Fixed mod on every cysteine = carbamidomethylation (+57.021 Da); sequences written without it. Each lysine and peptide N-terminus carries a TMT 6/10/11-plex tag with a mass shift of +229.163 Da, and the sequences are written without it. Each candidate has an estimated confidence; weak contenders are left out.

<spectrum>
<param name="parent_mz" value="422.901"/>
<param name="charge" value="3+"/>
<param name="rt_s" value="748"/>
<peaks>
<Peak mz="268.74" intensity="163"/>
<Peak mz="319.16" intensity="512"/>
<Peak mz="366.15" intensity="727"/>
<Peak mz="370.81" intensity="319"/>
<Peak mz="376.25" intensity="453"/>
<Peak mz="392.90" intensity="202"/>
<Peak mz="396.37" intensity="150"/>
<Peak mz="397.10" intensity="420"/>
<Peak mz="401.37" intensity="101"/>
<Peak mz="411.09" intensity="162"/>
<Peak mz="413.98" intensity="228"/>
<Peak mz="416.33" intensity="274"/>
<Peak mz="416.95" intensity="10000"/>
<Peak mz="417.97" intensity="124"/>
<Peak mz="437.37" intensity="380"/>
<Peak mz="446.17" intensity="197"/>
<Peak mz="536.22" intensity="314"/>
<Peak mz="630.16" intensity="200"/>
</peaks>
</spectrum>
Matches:
1. QTGNTCK	strong, 95%
Backbone bonds with an ion: 2 of 6 | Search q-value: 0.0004 | Source protein: Synaptophysin (Syp, Q62277) | Observed mass: 1265.681 Da | Order not fixed by the main ion series: Q1-N4, C6-K7
Ions assigned:
| m/z | ion |
|---|---|
| 319.16 | y(3)++ |
| 366.15 | b(5)++ |
| 416.95 | parent-H2O+++ |
| 437.37 | b(6)-H2O++ |
| 536.22 | y(2)+ |
| 630.16 | b(4)+ |

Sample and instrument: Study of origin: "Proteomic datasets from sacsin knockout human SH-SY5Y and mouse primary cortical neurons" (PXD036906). Source organism: Mus musculus. Proteins were subjected to digestion with trypsin. Fragmentation = CID. Fragments were measured at unit resolution, so match them within 0.5 m/z.